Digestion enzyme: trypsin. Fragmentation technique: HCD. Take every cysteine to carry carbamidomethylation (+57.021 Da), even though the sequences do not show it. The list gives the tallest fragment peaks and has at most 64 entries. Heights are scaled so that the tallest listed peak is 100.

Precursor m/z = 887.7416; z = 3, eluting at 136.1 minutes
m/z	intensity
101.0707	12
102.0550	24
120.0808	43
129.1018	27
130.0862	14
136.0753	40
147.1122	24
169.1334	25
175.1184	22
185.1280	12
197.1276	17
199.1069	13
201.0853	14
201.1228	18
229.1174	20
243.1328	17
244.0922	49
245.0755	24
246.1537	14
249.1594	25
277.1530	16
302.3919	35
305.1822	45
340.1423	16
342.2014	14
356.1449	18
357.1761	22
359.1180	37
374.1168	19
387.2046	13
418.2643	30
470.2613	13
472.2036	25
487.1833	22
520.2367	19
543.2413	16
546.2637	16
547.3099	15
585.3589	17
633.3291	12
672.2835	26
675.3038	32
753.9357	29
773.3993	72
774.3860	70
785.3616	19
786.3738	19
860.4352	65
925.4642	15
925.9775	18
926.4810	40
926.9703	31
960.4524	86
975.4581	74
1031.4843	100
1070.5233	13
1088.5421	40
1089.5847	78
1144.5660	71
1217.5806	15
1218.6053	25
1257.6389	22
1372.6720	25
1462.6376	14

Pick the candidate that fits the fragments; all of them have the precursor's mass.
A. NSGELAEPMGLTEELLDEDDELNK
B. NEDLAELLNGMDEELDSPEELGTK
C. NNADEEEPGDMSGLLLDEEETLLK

Selected: B, NEDLAELLNGMDEELDSPEELGTK. Count of matched b and y ions: 1 for A, 16 for B and 2 for C.

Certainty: 0.99
Peaks accounted for: {"102.0550": "imm(E)", "129.1018": "y1-H2O", "130.0862": "y1-NH3", "147.1122": "y1", "201.1228": "y4-NH3++", "244.0922": "b2", "305.1822": "y3", "356.1449": "internal PEE", "359.1180": "b3", "374.1168": "internal DEE", "387.2046": "y7++", "418.2643": "y4", "470.2613": "internal ELLN", "472.2036": "b4", "543.2413": "b5", "547.3099": "y5", "672.2835": "b6", "773.3993": "y7", "785.3616": "b7", "786.3738": "b7 13C", "860.4352": "y8", "975.4581": "y9", "1070.5233": "y10-H2O", "1088.5421": "y10", "1217.5806": "y11"}